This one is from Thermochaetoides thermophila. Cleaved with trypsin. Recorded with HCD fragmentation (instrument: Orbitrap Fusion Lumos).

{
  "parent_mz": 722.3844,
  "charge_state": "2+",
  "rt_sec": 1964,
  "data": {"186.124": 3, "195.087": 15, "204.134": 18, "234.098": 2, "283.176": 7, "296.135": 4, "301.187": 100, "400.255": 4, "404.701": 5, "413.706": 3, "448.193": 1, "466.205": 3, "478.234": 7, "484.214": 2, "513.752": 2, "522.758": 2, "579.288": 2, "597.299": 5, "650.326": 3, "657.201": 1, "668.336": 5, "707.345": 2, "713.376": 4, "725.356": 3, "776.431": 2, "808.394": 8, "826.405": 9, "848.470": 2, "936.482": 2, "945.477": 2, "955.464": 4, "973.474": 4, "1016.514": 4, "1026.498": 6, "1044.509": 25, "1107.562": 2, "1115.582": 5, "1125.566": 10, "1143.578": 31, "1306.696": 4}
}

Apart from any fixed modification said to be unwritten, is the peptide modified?
No reportable modification.

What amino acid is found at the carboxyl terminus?
K (lysine).

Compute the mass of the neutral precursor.
1442.754 Da, calculated as (m/z − 1.00728) × 2.

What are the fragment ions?
* 204.134 = y2+ +GK
* 301.187 = y3+ +P
* 400.255 = y4+ +V
* 776.431 = y8+
* 1306.696 = y14+
* 195.087 = b2+ +HG
* 296.135 = b3+ +T
* 484.214 = b5+ +ST
* 597.299 = b6+ +L
* 668.336 = b7+ +A
* 725.356 = b8+ +G
* 826.405 = b9+ +T
* 413.706 = b9++
* 973.474 = b10+ +F
* 1044.509 = b11+ +A
* 522.758 = b11++
* 1143.578 = b12+ +V
* 186.124 = y2-H2O+
* 283.176 = y3-H2O+
* 466.205 = b5-H2O+
* 579.288 = b6-H2O+
* 650.326 = b7-H2O+
* 707.345 = b8-H2O+
* 808.394 = b9-H2O+
* 404.701 = b9-H2O++
* 955.464 = b10-H2O+
* 478.234 = b10-H2O++
* 1026.498 = b11-H2O+
* 513.752 = b11-H2O++
* 1125.566 = b12-H2O+
* 945.477 = a10+
* 1016.514 = a11+
* 1115.582 = a12+
* 713.376 = parent-H2O++

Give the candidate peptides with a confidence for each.
HGTSTLAGTFAVPGK, 99%

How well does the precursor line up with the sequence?
The mass error is +1.7 ppm, as the calculated m/z is 722.3832.